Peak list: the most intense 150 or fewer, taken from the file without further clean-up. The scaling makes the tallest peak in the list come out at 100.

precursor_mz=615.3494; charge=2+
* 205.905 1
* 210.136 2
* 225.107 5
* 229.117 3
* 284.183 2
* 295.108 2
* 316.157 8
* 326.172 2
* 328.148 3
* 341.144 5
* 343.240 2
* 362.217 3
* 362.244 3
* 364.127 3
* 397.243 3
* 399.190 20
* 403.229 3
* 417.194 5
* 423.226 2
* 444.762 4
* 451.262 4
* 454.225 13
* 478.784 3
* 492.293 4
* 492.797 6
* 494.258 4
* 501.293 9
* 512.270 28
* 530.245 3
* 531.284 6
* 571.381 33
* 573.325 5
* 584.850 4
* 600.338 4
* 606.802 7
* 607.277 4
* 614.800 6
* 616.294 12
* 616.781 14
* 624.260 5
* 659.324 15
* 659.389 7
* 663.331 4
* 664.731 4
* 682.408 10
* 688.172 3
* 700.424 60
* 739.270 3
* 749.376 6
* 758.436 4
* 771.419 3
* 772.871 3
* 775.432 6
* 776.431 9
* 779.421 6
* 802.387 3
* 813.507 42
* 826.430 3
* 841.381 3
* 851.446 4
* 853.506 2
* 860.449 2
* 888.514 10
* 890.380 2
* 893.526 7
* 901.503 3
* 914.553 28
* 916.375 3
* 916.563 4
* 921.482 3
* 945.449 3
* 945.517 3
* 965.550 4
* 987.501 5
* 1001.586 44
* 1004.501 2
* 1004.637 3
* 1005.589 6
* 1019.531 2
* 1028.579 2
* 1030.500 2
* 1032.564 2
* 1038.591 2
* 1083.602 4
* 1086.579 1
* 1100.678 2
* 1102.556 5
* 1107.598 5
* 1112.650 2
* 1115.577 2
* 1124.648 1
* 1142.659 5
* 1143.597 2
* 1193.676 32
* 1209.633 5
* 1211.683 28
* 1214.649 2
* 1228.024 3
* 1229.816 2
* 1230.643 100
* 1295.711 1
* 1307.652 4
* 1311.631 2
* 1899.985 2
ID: DLSTIEPLK[hydroxyisobutyryl]K - 0.75 / DLSTIEPLKK[hydroxyisobutyryl] - 0.15
The peaks do not settle the modification site.
Fragment annotation (top candidate): b2 at 229.117, b4-18 at 399.190, b4 at 417.194, y8-18^2 at 492.293, y8^2 at 501.293, b5-18 at 512.270, y4 at 571.381, b6 at 659.324, y5-18 at 682.408, y5 at 700.424, y6 at 813.507, b8-18 at 851.446, y7 at 914.553, y8 at 1001.586, b9 at 1083.602

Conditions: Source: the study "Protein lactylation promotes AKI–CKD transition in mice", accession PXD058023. The biological source of the sample is Mus musculus. Sample conditions: material: kidney. The digestion used trypsin. Instrument = timsTOF Pro. Multiply charged fragments may be listed at their singly charged m/z, since the data were charge-deconvoluted.